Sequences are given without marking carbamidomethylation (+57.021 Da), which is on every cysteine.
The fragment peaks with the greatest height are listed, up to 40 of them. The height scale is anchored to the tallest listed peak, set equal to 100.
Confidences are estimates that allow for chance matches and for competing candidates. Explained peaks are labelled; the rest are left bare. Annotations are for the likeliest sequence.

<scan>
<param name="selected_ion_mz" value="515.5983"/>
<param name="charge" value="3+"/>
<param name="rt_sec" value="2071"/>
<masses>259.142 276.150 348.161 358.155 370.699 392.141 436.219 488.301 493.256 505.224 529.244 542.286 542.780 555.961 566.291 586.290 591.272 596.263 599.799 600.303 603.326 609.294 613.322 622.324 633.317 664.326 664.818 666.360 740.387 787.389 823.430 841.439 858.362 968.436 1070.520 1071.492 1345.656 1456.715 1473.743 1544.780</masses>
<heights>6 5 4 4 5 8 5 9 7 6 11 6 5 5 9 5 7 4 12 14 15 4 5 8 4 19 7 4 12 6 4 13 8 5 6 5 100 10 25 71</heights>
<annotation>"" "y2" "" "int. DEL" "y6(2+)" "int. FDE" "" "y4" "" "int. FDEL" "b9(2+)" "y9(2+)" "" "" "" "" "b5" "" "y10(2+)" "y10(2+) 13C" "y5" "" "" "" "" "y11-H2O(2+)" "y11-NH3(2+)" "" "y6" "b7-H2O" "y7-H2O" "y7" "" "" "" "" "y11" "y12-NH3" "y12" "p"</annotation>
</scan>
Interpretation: AKFDELTHDLVEK
ID confidence: almost certain, 99%
Calculated monoisotopic mass: 1543.7882 Da; Precursor error: -9.8 ppm; Explained intensity: 79%; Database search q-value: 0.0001; Precursor neutral mass: 1543.773 Da

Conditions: Digestion: trypsin.